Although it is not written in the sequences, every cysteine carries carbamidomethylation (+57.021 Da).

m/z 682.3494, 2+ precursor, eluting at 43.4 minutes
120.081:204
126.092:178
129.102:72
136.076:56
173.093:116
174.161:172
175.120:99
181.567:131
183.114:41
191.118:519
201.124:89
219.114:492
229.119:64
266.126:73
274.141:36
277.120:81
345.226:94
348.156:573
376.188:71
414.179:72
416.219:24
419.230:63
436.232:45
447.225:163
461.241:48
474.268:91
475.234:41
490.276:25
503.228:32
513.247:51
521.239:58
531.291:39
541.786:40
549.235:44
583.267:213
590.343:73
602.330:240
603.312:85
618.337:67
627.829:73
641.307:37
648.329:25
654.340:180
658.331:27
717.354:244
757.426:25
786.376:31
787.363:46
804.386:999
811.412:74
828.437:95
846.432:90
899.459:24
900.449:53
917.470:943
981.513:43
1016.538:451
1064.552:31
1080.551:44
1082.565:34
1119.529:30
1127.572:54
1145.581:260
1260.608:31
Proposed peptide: AFEVLSNEEK[Acetyl]R 0.99
Monoisotopic mass: 1362.6779 Da
Precursor error: +4.6 ppm
Backbone bonds with an ion: 9 of 10
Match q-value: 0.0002
Source protein: Protein HLJ1 (HLJ1, P48353)
Residues: 68-78
Species: Saccharomyces cerevisiae
Residues the ladder does not order: A1-F2
Assigned peaks: 175.120 y1; 345.226 y2; 474.268 y3; 603.312 y4; 717.354 y5; 804.386 y6; 917.470 y7; 1016.538 y8; 1145.581 y9; 219.114 b2; 348.156 b3; 447.225 b4; 786.376 y6-H2O; 787.363 y6-NH3; 899.459 y7-H2O; 900.449 y7-NH3; 1127.572 y9-H2O; 191.118 a2; 419.230 a4; 183.114 internal LS-H2O; 201.124 internal LS; 229.119 internal EV; 277.120 internal FE; 376.188 internal FEV; 120.081 F immonium; 126.092 K(ac)-NH3 immonium

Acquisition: The sample was sourced from Saccharomyces cerevisiae. Experimental condition: material: cells; medium: medium lacking leucine and uracil. The protein sample was treated with trypsin for digestion. Data were collected with HCD fragmentation on Orbitrap Eclipse.